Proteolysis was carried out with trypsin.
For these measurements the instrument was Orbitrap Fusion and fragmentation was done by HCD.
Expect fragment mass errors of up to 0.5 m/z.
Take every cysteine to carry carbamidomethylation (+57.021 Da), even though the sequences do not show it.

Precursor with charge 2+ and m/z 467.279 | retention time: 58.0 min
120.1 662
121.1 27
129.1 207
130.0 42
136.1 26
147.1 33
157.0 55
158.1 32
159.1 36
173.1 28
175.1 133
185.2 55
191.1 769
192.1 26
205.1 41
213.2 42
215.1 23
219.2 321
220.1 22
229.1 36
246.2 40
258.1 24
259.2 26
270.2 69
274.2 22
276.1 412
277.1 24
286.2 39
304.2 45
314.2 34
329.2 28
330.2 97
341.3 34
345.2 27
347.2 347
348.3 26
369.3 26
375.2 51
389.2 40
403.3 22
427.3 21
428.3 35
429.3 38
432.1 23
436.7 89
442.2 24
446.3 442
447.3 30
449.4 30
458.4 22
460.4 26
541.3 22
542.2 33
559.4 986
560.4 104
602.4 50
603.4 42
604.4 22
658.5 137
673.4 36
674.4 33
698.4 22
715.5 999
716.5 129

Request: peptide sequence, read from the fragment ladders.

The precursor is at m/z 467.279, its charge is 2+, and its neutral mass is 932.543 Da.

Series: y; read from: C-terminus; start: water plus a proton (19.018):
y1 175.1: +156.1 = R
y2 246.2: +71.1 = A
y3 347.2: +101.0 = T
y4 446.3: +99.1 = V
y5 559.4: +113.1 = L/I
y6 658.5: +99.1 = V
y7 715.5: +57.0 = G
Between the last y ion and the whole peptide (MH+): 218.1 = maybe A + F, or A + M(+15.99), or M + S; order not shown

Here is the b series, read from the N-terminus and starting from a proton (1.007):
b2 219.2: +218.2 = maybe A + F, or A + M(+15.99), or M + S; order not shown
b3 276.1: +56.9 = G
b4 375.2: +99.1 = V

So far the sequence reads [218.2]GVLVTAR, with masses in place of the unread parts. L is written for L/I.

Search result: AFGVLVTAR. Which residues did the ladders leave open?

AF weighs 218.106, for the gap of 218.2.
Total: 932.544 Da calculated, 932.543 Da from the precursor.

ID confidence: 99%
Marked peaks:
120.1  F immonium
175.1  y1
191.1  a2
219.2  b2
229.1  y2-17
246.2  y2
258.1  b3-18
276.1  b3
329.2  y3-18
330.2  y3-17
347.2  y3
375.2  b4
428.3  y4-18
429.3  y4-17
446.3  y4
447.3  y4 M+1
559.4  y5
560.4  y5 M+1
658.5  y6
698.4  y7-17
715.5  y7
716.5  y7 M+1